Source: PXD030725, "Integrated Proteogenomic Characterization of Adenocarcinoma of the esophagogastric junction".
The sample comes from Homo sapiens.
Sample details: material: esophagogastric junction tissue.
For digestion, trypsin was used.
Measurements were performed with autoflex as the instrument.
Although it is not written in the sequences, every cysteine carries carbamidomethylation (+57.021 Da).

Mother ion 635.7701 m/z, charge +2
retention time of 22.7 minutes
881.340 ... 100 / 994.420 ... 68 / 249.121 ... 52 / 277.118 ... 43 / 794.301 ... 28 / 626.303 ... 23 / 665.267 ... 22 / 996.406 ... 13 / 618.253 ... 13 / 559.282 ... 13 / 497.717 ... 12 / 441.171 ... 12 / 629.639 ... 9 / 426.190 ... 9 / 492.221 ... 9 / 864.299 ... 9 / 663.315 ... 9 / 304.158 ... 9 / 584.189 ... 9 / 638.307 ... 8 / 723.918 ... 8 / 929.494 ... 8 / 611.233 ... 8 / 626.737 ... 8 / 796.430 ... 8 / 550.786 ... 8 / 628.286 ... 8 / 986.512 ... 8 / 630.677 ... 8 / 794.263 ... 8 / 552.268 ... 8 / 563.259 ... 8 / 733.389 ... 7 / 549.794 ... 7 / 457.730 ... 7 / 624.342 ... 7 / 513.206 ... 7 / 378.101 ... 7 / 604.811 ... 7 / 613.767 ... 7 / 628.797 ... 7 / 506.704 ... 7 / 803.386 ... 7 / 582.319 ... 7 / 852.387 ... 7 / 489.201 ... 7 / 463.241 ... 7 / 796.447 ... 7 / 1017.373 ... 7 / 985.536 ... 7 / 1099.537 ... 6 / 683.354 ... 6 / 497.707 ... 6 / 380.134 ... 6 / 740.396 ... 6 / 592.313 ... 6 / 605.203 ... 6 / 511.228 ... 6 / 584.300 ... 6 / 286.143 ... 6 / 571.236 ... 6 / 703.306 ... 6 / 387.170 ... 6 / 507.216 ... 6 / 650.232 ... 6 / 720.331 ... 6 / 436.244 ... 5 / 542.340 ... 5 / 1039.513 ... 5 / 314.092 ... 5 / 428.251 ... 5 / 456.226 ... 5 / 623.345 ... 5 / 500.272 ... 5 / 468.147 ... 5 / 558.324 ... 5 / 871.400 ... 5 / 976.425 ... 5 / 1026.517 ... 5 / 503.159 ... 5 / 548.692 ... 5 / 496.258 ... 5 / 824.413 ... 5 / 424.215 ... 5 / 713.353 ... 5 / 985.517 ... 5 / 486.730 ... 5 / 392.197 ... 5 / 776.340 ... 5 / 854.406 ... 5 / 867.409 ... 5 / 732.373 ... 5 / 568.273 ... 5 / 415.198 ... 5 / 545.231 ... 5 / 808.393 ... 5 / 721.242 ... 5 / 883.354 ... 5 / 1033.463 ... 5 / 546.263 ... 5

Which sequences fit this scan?
FELSENCSER (secure, 99%)

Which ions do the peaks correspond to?
a2 249.121
b2 277.118
y2 304.158
y7^2+ 441.171
y8-NH3^2+ 489.201
y8^2+ 497.717
y5 665.267
b6-NH3 703.306
b6 720.331
y6 794.301
y7-NH3 864.299
y7 881.340
y8-H2O 976.425
y8 994.420